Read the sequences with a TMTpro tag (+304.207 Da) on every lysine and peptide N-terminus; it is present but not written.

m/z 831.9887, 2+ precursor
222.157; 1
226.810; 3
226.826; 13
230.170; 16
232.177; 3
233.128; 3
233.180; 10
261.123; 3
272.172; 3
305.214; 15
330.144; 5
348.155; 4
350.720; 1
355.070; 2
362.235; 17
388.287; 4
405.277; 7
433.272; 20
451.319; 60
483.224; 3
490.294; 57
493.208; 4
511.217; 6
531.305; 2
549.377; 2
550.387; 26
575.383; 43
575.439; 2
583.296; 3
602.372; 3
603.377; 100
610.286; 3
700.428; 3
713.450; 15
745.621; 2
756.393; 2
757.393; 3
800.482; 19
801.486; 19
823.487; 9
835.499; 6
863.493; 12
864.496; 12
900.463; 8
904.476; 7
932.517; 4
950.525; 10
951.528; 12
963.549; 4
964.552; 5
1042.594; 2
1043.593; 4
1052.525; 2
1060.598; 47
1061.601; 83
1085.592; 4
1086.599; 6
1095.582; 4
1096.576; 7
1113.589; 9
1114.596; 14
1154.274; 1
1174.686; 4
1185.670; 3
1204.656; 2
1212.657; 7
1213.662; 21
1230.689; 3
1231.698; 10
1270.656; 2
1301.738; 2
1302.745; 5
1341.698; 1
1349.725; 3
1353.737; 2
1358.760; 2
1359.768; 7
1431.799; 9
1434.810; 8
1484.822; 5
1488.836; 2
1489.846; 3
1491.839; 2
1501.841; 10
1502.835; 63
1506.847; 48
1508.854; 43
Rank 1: GAGLPYSYVK
Reliability: 99%
Alternatives: none in contention
Elemental formula: C66[13C]14H125N13[15N]4O20 | Theoretical neutral mass: 1661.9638 Da | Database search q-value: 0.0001 | From protein: Iron-sulfur cluster-binding protein (Bd2614, Q6MK02) | Taxon: Bdellovibrio bacteriovorus
Identified fragments: 233.128 int(PY-CO), 261.123 int(PY), 305.214 cleaved tag, 330.144 int(PYS-H2O), 348.155 int(PYS), 362.235 b1, 405.277 a2, 433.272 b2, 451.319 y1, 490.294 b3, 511.217 int(PYSY), 550.387 y2, 575.383 a4, 603.377 b4, 610.286 int(PYSYV), 700.428 b5, 713.450 y3, 800.482 y4, 801.486 y4 13C, 835.499 a6, 863.493 b6, 864.496 b6 13C, 932.517 b7-H2O, 950.525 b7, 963.549 y5, 1042.594 y6-H2O, 1060.598 y6, 1085.592 a8, 1095.582 b8-H2O, 1113.589 b8, 1212.657 b9, 1301.738 y9

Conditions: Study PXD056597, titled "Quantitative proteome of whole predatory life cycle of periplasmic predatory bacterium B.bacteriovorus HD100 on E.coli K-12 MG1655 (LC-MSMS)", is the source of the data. Sample species: Bdellovibrio bacteriovorus HD100. Experimental condition: strain: HD100 and K-12 MG1655; material: cell pellet; genotype: wild type; medium: Ca/HEPES buffer. Proteins were subjected to digestion with trypsin. Which instrument? Orbitrap Fusion Lumos.